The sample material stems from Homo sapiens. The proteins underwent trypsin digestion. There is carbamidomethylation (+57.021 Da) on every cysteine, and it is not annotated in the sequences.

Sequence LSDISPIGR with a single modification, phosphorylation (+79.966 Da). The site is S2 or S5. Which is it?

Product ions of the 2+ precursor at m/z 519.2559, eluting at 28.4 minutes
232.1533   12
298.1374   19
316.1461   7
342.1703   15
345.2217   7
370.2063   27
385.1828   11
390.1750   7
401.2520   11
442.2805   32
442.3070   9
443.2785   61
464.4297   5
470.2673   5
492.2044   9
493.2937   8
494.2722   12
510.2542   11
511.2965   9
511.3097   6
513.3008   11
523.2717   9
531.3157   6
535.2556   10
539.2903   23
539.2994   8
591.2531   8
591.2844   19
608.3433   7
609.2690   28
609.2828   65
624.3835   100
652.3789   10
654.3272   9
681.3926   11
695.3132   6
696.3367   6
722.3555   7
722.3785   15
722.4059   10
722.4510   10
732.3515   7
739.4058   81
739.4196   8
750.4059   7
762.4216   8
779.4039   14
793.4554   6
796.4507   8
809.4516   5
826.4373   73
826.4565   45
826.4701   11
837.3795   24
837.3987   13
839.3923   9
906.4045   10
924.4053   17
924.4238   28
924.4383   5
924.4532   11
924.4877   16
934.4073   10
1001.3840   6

Checked against b3 at 316.1461, y5 at 609.2690 and y7 at 837.3795: S5 fits, no fit for S2. Answer: S5 (LSDIS(ph)PIGR).

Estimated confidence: 99%
Peak labels: 298.1374 b3-H2O | 316.1461 b3 | 345.2217 y3 | 370.2063 y7-H3PO4++ | 442.2805 y4 | 470.2673 prec-H3PO4++ | 510.2542 prec-H2O++ | 511.2965 y5-H3PO4 | 591.2531 y5-H2O | 609.2690 y5 | 624.3835 y6-H3PO4 | 722.3555 y6 | 739.4058 y7-H3PO4 | 826.4373 y8-H3PO4 | 837.3795 y7 | 906.4045 y8-H2O | 924.4238 y8